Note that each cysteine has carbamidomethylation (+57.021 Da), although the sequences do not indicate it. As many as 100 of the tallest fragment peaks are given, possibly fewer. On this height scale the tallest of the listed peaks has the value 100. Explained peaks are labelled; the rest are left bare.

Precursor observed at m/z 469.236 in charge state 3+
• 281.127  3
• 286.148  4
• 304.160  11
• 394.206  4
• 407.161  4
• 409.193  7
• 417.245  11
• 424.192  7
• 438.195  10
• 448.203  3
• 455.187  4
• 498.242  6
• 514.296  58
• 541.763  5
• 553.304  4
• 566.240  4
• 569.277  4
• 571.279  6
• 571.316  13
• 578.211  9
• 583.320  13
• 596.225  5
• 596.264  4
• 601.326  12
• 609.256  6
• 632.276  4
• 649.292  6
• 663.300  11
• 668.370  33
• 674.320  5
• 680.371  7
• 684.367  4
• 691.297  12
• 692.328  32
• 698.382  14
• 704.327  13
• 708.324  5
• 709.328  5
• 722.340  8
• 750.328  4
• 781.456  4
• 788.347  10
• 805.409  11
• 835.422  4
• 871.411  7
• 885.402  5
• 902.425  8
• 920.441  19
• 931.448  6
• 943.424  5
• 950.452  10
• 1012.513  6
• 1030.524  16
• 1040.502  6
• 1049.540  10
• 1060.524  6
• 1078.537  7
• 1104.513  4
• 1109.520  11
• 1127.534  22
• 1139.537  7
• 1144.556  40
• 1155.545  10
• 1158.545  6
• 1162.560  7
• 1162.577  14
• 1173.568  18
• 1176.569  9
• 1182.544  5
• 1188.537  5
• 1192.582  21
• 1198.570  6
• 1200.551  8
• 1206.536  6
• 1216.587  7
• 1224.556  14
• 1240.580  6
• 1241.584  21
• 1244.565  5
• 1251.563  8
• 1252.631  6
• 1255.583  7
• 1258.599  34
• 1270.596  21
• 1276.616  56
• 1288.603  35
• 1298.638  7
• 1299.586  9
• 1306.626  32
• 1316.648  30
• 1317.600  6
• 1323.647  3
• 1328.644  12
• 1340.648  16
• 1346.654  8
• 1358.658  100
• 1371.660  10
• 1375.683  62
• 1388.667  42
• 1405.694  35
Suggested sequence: no confident match
Measured neutral mass: 1404.686 Da

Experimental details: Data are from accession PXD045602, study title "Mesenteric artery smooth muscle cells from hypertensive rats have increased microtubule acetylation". Material from Rattus norvegicus was analysed. The digestion used trypsin. What were the spectra measured on? timsTOF Pro. The peak lists were processed by MaxQuant, which moves fragments of known charge to their 1+ m/z.